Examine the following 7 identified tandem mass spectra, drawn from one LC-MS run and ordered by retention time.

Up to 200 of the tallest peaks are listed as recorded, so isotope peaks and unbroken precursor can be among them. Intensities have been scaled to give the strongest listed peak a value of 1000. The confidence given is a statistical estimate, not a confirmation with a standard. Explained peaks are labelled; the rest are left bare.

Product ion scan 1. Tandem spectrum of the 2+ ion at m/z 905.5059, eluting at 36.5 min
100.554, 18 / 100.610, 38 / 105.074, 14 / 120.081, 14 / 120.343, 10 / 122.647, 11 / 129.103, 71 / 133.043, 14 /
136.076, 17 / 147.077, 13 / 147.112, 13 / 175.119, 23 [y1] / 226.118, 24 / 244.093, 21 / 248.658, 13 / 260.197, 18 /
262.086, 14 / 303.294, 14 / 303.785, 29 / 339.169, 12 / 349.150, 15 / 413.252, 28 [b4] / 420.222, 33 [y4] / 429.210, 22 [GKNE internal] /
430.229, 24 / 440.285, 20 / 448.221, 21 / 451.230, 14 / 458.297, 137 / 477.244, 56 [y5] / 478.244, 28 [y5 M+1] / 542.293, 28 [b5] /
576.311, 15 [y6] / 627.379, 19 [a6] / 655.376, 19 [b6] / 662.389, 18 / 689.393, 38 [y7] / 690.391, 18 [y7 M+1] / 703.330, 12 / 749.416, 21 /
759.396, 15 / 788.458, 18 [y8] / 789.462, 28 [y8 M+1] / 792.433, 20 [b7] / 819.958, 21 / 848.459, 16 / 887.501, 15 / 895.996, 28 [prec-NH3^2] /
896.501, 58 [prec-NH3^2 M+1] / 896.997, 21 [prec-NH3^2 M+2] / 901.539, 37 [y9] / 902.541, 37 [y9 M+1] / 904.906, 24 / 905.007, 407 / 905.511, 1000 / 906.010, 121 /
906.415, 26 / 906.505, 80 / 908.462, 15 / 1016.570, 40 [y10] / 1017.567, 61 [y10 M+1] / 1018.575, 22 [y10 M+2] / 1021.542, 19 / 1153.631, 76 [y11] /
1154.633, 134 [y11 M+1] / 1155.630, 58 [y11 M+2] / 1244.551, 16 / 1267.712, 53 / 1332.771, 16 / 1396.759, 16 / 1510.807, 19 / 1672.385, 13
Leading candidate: LGKNEIHDIVLVGGSTR picked at isotope +2 (0.95)
Chemical formula: C78H134N24O25
Monoisotopic mass: 1806.9952 Da

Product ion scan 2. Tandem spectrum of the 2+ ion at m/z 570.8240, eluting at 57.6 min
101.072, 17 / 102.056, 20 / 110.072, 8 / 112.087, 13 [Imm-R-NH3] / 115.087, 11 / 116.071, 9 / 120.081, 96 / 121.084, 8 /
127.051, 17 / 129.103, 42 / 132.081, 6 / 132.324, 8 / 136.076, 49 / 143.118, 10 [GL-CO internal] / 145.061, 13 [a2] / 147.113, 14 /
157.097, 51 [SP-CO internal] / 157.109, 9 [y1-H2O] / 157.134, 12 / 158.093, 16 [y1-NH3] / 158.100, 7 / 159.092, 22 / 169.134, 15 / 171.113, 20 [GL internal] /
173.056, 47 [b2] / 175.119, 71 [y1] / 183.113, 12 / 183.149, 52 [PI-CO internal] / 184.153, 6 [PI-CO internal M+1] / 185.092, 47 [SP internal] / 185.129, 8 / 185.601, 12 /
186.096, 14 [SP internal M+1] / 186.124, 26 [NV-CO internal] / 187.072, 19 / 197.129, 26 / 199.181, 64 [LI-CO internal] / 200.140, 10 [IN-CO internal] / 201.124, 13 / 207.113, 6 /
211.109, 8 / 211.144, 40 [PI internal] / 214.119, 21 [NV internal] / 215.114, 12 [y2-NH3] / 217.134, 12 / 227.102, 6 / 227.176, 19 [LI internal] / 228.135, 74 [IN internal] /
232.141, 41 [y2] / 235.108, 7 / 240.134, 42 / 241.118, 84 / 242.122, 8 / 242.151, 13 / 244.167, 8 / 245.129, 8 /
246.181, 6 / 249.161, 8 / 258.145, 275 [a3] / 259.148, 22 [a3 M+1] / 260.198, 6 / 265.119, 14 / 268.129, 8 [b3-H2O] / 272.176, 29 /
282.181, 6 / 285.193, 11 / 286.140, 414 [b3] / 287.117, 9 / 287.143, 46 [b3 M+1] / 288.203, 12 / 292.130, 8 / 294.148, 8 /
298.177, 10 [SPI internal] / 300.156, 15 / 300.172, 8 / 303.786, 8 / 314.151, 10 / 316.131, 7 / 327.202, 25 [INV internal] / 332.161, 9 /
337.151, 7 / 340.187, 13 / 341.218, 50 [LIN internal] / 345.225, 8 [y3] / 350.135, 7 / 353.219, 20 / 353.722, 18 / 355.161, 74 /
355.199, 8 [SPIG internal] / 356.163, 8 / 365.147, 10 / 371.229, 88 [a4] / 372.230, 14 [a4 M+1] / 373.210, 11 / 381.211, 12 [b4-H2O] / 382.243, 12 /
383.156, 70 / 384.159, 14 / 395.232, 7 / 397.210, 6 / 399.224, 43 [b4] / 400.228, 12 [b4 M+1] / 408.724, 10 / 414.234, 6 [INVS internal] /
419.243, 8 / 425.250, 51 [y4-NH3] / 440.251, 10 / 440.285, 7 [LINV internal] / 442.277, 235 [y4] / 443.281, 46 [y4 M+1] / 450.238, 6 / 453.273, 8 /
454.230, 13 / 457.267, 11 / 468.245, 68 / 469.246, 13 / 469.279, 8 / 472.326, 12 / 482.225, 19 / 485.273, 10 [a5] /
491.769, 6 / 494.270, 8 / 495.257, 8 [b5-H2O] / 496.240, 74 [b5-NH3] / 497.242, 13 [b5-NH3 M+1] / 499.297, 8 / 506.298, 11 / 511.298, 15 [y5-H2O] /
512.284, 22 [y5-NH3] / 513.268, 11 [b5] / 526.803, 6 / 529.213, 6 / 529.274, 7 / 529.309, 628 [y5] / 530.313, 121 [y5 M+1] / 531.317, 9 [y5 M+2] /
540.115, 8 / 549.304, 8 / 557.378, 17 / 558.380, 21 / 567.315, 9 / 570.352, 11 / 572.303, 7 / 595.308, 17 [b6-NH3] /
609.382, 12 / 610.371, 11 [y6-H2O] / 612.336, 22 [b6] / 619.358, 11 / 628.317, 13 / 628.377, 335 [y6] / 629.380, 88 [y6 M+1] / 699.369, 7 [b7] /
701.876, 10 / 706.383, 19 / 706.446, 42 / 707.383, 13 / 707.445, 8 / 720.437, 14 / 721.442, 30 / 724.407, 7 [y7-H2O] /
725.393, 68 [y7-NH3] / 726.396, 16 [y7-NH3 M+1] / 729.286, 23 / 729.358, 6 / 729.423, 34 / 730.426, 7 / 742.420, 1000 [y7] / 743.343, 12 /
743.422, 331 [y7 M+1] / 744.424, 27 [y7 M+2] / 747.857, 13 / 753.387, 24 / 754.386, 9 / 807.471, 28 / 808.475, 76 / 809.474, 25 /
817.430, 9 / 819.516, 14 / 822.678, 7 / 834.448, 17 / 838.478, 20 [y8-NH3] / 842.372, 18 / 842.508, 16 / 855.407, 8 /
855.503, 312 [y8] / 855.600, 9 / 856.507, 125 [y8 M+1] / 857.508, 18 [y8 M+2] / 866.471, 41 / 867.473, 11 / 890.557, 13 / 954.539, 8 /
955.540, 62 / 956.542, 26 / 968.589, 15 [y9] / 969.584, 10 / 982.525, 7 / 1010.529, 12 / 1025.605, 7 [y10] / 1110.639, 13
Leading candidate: N[Deamidated]GLINVSPIGR (0.98)
Chemical formula: C49H85N15O16
Monoisotopic mass: 1139.6299 Da
Mass error: +3.1 ppm

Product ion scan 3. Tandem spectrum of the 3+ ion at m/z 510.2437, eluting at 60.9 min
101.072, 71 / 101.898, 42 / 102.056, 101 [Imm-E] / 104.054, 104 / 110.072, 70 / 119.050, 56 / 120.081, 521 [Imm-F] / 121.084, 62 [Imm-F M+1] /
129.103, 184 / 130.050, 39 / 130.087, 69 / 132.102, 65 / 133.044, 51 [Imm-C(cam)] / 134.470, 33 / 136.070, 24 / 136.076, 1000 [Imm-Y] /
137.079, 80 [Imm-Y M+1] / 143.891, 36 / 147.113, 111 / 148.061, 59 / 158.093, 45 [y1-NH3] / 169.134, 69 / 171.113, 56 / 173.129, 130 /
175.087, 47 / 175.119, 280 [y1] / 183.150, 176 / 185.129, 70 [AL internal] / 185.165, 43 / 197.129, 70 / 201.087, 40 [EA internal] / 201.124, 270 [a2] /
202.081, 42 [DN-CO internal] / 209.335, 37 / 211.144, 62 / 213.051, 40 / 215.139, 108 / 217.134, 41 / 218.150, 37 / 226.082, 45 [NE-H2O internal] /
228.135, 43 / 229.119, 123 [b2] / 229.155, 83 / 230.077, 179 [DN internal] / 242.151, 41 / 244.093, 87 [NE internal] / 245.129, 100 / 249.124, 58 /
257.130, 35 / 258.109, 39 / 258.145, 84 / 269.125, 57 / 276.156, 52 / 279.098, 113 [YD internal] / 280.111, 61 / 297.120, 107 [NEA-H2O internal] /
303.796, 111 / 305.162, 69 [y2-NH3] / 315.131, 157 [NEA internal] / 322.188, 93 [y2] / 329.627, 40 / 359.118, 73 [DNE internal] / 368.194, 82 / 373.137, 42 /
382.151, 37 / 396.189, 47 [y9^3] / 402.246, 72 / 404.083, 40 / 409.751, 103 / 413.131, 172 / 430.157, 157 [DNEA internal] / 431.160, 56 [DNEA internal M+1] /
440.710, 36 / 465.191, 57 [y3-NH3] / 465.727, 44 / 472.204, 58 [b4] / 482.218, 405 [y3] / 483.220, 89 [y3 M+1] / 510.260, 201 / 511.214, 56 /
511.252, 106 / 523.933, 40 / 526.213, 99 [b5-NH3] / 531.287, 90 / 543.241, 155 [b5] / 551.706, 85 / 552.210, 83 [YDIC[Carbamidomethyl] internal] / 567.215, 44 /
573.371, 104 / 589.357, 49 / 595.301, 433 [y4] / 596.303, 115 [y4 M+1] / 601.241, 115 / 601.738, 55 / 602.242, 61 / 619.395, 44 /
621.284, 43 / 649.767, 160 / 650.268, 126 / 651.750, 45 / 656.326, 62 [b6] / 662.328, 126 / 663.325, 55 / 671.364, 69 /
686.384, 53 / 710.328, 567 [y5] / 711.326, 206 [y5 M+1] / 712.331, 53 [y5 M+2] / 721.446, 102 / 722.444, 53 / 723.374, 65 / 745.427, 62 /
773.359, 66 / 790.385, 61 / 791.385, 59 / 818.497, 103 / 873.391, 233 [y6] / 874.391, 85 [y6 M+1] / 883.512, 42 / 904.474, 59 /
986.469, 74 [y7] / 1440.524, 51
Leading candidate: IDNEALYDIC[Carbamidomethyl]FR (0.99)
Chemical formula: C67H101N17O22S
Monoisotopic mass: 1527.7028 Da
Mass error: +4.2 ppm
Termini: one end was not made by the enzyme

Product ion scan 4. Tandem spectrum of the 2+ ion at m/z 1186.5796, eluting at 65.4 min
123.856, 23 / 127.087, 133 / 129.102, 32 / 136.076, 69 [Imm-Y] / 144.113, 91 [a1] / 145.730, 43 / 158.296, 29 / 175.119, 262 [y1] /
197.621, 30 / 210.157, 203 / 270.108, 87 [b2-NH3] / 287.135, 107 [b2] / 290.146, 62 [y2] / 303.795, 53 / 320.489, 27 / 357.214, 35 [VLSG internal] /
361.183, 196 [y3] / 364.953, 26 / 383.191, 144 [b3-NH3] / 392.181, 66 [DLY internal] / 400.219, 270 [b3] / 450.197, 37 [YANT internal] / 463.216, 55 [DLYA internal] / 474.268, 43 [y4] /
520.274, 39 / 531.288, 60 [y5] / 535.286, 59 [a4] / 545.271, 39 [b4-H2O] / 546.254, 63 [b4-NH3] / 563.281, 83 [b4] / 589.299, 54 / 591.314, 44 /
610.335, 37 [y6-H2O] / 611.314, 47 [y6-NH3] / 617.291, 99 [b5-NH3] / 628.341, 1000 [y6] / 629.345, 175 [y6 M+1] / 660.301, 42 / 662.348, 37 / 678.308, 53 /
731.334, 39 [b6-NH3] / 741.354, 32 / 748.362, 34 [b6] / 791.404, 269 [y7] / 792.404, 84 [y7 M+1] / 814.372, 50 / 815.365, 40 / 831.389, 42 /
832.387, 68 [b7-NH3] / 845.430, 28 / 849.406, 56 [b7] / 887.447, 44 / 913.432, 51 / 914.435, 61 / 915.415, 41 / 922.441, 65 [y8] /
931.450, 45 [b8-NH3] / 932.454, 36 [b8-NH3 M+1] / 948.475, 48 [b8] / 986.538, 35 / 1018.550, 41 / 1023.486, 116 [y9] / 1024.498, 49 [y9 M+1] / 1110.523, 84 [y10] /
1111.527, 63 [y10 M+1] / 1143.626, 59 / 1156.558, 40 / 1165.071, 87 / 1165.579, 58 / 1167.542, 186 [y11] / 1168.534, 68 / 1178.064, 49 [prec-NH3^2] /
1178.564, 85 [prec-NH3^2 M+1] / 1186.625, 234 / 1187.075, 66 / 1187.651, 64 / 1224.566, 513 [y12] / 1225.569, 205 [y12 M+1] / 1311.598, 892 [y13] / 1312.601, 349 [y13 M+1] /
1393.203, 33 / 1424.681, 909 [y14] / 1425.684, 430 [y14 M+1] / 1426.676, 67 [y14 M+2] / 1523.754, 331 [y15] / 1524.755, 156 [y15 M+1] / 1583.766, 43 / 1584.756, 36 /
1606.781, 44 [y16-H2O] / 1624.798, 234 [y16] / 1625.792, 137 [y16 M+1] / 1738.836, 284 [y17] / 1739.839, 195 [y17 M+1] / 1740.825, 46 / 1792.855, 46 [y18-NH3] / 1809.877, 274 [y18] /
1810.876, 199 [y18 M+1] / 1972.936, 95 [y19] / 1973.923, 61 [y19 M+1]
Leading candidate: [Carbamyl]-KDLYANTVLSGGSTMYPGIADR (0.90)
Chemical formula: C102H162N28O35S
Monoisotopic mass: 2371.1478 Da
Mass error: -1.3 ppm

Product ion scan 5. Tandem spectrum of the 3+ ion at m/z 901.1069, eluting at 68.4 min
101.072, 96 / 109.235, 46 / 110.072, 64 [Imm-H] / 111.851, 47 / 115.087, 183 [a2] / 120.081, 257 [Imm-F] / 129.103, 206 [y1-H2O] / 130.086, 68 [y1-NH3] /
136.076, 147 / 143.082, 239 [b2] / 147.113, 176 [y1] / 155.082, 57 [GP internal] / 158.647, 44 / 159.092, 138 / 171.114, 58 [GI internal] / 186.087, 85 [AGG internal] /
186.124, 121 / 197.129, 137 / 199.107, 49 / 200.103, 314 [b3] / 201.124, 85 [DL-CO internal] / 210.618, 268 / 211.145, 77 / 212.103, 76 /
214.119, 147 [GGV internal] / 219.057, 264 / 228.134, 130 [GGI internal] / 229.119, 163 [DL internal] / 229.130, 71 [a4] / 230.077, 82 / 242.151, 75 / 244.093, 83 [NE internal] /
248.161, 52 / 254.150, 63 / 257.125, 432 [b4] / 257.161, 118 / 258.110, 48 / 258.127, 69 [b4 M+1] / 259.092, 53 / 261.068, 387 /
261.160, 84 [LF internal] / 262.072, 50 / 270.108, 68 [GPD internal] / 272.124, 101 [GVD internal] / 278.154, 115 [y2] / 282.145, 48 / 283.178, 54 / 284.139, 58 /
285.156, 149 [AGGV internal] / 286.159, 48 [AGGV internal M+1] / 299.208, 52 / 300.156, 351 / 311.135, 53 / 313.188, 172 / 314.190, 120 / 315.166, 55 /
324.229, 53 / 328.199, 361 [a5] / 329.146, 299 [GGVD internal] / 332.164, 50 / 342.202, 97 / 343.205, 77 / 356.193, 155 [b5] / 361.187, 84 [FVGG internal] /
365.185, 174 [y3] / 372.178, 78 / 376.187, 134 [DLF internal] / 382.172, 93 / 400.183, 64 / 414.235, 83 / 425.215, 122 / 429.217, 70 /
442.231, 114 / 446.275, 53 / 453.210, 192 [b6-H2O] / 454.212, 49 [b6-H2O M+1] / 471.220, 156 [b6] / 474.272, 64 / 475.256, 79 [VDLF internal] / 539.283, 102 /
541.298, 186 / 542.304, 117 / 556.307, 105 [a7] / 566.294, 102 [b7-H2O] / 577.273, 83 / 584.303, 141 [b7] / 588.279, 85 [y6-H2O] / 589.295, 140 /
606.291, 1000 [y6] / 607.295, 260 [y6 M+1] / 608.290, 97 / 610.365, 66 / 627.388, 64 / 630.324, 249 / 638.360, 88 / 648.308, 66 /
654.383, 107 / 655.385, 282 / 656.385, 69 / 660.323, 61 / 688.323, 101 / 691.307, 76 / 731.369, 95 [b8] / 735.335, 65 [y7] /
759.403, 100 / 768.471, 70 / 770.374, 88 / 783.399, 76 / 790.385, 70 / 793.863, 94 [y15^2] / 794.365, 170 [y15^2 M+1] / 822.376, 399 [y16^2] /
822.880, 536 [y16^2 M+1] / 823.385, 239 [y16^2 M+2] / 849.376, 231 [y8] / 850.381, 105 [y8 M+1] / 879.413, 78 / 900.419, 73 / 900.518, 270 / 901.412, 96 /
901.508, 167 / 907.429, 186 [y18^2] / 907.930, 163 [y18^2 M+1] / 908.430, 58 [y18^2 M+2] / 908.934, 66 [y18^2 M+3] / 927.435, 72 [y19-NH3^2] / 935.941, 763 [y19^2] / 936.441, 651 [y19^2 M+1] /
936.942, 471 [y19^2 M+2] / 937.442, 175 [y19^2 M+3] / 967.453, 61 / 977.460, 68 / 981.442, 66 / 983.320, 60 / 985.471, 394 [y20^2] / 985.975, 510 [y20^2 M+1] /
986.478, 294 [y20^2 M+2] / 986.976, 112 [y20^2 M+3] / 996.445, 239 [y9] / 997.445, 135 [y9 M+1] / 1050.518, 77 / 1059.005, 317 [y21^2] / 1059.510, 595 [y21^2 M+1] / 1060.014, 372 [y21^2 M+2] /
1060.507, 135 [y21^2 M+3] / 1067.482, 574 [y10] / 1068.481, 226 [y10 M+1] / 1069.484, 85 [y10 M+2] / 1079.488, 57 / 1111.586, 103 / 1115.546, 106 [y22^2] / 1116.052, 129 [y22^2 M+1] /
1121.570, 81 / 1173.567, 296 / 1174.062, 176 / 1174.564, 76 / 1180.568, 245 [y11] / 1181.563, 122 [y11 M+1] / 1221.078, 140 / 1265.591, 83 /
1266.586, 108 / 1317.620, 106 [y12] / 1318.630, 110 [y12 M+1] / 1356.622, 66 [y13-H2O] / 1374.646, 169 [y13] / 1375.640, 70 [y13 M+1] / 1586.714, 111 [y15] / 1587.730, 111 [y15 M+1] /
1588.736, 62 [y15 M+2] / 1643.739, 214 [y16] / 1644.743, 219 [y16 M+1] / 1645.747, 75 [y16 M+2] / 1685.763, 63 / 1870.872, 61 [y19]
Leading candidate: AAGGVDLFVGGIGPDGHIAFNEPGSSMK picked at isotope +1 (0.99)
Chemical formula: C119H182N32O38S
Monoisotopic mass: 2699.3014 Da

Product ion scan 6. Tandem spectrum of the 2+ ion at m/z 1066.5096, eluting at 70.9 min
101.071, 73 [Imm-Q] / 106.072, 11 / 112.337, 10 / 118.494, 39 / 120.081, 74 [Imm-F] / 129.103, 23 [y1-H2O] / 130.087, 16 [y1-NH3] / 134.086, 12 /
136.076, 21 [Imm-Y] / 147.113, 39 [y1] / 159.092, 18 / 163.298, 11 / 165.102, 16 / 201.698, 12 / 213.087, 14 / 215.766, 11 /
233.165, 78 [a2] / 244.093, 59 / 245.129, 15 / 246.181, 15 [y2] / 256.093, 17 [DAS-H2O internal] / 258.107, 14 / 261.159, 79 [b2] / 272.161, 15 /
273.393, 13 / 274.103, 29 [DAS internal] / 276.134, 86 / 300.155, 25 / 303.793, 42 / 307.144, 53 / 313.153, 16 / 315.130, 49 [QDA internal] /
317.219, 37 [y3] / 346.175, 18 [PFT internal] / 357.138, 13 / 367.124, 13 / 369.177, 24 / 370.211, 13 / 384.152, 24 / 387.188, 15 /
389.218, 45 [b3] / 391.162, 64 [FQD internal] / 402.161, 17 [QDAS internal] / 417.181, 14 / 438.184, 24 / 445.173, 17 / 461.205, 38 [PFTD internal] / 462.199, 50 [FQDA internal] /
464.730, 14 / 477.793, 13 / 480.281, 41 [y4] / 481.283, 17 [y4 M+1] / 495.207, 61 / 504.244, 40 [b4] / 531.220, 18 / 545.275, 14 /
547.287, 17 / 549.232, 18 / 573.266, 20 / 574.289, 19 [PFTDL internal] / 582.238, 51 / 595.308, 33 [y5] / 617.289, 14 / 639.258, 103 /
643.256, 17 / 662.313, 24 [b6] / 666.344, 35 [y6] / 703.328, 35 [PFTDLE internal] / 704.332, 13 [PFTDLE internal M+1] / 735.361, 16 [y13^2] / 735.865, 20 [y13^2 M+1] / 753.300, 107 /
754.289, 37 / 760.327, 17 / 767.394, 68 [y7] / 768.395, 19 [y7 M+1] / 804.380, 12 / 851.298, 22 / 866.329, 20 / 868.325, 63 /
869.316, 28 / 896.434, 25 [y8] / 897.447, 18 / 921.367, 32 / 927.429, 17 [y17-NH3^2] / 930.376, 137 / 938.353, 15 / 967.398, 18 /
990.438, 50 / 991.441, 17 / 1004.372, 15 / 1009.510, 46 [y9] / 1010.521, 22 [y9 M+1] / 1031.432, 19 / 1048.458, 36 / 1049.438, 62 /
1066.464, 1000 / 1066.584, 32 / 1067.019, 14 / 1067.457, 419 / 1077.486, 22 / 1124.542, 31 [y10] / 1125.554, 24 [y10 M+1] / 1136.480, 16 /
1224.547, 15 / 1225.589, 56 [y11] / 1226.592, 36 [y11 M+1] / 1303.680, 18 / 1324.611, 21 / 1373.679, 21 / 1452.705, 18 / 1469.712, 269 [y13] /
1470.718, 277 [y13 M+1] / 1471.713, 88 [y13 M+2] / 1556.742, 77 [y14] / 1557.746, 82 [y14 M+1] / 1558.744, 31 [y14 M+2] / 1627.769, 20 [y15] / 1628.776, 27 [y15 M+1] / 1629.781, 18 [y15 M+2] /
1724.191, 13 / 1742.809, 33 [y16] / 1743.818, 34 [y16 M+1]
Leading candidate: IFQDASPFTDLETADYAVK picked at isotope +1 (0.90)
Chemical formula: C97H143N21O33
Monoisotopic mass: 2130.0157 Da

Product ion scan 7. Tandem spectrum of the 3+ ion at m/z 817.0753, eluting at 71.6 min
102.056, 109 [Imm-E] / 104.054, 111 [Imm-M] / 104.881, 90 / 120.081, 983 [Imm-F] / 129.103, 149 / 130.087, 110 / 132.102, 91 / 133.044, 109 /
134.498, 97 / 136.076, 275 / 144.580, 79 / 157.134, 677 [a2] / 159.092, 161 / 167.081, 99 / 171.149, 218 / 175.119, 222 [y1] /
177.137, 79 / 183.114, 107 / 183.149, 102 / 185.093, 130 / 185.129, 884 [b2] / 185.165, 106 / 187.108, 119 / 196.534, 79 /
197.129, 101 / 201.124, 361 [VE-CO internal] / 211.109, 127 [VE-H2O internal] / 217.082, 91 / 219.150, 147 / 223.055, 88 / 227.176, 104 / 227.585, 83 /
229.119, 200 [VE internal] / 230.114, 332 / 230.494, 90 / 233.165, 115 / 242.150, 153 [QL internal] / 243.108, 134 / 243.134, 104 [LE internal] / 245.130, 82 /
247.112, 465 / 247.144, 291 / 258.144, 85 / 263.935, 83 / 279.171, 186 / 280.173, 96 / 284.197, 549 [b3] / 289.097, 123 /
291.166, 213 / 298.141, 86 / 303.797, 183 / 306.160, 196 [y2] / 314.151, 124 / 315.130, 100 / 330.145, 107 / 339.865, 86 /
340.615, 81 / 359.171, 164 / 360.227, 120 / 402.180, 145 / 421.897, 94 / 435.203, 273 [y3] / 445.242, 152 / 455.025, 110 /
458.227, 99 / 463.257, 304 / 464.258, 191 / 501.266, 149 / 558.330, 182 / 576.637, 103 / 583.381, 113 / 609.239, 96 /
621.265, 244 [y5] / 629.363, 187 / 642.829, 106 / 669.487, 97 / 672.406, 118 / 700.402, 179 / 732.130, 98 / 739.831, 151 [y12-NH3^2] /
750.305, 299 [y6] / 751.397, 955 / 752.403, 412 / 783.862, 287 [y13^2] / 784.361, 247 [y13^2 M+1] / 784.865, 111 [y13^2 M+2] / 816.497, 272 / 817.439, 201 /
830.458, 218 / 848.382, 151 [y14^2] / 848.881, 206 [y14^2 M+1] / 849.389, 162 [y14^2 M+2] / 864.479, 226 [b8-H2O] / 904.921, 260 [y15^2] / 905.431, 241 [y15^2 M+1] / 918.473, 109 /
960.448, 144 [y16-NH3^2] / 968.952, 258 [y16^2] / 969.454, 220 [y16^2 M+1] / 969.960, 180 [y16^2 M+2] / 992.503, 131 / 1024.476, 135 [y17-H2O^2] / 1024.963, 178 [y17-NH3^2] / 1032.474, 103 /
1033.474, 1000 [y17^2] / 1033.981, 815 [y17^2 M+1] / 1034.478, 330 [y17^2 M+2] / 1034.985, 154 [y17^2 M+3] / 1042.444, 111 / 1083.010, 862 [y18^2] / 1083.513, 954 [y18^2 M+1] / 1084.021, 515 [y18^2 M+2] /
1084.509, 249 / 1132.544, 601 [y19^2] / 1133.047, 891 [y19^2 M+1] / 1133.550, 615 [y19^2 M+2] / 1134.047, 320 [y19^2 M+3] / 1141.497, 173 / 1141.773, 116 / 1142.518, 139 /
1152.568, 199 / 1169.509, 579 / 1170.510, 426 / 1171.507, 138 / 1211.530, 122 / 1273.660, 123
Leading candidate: AIVVEQLEAEREAFLEADEMR picked at isotope +1 (0.99)
Chemical formula: C105H170N28O37S
Monoisotopic mass: 2447.2002 Da

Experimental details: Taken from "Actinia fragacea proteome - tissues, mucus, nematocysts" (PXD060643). Species of origin: Actinia fragacea. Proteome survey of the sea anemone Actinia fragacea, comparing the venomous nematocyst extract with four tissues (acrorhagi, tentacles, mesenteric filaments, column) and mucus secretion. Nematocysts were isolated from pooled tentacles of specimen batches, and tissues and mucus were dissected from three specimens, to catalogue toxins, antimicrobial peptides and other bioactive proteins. Sample conditions: extract: SDT buffer protein extract, trypsin digest. enzyme=trypsin. These are HCD spectra acquired on Q Exactive HF.